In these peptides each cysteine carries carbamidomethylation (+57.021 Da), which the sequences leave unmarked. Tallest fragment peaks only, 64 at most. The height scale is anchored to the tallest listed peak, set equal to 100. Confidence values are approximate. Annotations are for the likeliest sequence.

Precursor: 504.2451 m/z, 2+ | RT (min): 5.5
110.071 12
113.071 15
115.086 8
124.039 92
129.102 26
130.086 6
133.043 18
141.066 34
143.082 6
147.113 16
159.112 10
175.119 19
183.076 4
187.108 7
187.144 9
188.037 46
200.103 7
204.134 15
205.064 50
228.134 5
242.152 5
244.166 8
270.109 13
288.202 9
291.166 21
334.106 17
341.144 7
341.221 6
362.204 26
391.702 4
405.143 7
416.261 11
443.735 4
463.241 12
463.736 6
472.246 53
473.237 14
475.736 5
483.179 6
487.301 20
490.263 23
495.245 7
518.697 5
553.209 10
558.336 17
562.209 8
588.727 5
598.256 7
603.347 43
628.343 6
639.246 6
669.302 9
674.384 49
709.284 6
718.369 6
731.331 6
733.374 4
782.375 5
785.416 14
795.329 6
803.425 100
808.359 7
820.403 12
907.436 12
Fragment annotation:
mz,ion
147.113,y(1)
204.134,y(2)
291.166,y(3)
362.204,y(4)
490.263,y(5)
603.347,y(6)
674.384,y(7)
803.425,y(8)
475.736,y(9)(2+)
205.064,b(2)
334.106,b(3)
405.143,b(4)
129.102,y(1)-18
130.086,y(1)-17
187.108,y(2)-17
472.246,y(5)-18
473.237,y(5)-17
785.416,y(8)-18
443.735,y(9)-64(2+)
141.066,b(2)-64
270.109,b(3)-64
341.144,b(4)-64
200.103,int. QA
242.152,int. LQ
Proposed sequence: GM(ox)EALQASGK
Conf.: near certain
Molecular formula: C40H70N12O16S; Calculated mass: 1006.4753 Da; Error: +0.3 ppm; From protein: alcohol dehydrogenase (NADP(+)) (tat, A0A8D3E3R1); Precursor neutral mass: 1006.476 Da; Stretches of unproven order: none
Likely co-fragmented peptide: AATCGHDHDASATCAAQLR/4 at m/z 503.97, with b(2) 143.082, y(1) 175.119, y(2) 288.202, y(3) 416.261, y(4) 487.301, y(5) 558.336, y(6) 718.369

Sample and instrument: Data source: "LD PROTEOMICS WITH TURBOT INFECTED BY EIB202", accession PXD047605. The biological source of the sample is Scophthalmus maximus. Sample conditions: material: liver lipid droplets; time: 48 hours post-injection; treatment: PBS injection (control). Digestion enzyme: trypsin. MS2 spectra: HCD, acquired on Q Exactive HF.